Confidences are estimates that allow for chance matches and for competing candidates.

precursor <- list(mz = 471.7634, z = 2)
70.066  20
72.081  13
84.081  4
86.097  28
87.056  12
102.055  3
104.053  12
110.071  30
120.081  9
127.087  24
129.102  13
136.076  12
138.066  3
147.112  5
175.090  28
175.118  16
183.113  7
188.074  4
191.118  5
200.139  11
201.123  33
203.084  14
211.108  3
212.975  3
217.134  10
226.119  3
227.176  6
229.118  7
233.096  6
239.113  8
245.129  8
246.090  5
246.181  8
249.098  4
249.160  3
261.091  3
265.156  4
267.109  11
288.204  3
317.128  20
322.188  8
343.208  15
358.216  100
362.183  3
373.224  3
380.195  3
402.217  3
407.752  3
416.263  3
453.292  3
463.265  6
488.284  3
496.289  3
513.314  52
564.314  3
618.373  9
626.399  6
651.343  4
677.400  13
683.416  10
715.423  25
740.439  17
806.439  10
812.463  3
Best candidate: AMNIPQIR
Match confidence: confident
Matched intensity: 32%; Bonds covered: 6 of 7; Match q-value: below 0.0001; Source protein: Dihydropyrimidine dehydrogenase [NADP(+)] (DPYD, Q28007); Position in protein: 165-172; Taxon: Bos taurus; Residues the ladder does not order: A1-M2
Marked peaks:
513.314  y4
86.097  imm(L/I)
175.090  a2
317.128  b3
70.066  imm(P)
740.439  y6
175.118  y1
203.084  b2
104.053  imm(M)
87.056  imm(N)
626.399  y5
496.289  y4-NH3
416.263  y3
288.204  y2
Apparently also in the isolation window: HELIEFR, 2+, precursor 472.25. Ions: b2 267.109, y2 322.188, b3 380.195, y4 564.314, y5 677.400, y6 806.439

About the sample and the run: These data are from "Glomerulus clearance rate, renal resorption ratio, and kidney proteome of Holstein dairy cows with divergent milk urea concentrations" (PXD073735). The sample was taken from Bos taurus. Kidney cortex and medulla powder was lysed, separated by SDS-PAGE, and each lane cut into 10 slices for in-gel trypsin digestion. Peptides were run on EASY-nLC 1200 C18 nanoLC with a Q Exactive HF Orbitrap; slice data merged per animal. Experimental condition: strain: German Holstein; material: kidney cortex and medulla; medium: total mixed ration, 15% crude protein. enzyme=trypsin. The instrument in this experiment was Q Exactive HF.